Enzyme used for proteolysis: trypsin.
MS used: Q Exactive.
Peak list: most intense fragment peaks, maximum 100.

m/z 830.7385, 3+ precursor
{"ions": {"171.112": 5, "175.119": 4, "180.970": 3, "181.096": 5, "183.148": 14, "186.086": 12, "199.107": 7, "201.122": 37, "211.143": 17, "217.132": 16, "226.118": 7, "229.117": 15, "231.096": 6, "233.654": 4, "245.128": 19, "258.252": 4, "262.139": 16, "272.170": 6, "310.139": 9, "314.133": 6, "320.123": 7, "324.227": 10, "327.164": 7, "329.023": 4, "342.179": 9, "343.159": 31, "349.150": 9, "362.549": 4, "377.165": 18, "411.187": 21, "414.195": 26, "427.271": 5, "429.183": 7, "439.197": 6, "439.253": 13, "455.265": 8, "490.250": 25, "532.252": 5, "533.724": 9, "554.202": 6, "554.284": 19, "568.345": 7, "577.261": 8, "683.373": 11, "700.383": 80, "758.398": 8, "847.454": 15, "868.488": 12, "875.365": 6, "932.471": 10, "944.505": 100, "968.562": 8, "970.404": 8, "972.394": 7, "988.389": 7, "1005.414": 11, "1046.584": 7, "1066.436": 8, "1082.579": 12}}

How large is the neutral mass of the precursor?
2489.194 Da, obtained as 3 × (m/z − 1.00728).

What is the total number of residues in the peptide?
Number of residues: 22.

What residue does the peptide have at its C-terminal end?
K (lysine).

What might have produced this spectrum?
DINAYNGQEPTETLPFPIIDDK
ID confidence: 0.99

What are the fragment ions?
171.112 -> int. PT-CO, 181.096 -> int. PT-H2O, 183.148 -> int. LP-CO, 186.086 -> int. NA, 199.107 -> int. PT, 201.122 -> a2, 211.143 -> int. LP, 217.132 -> int. PF-CO, 229.117 -> b2, 231.096 -> int. TE, 245.128 -> int. PF, 262.139 -> y2, 324.227 -> int. PII, 342.179 -> y6-NH3²⁺, 343.159 -> b3, 349.150 -> int. NAY, 377.165 -> y3, 414.195 -> b4, 439.253 -> int. PIID, 455.265 -> int. LPFP, 490.250 -> y4, 554.284 -> int. PIIDD, 568.345 -> int. PFPII, 577.261 -> b5, 683.373 -> int. PFPIID, 700.383 -> y6, 847.454 -> y7, 944.505 -> y8, 988.389 -> b9-NH3, 1005.414 -> b9

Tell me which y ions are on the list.
y2, y3, y4, y6, y7 and y8.

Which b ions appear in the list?
b2, b3, b4, b5 and b9.

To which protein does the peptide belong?
Peroxiredoxin-6 (PRDX6, A0A8C0SEH4), residues 85 to 106.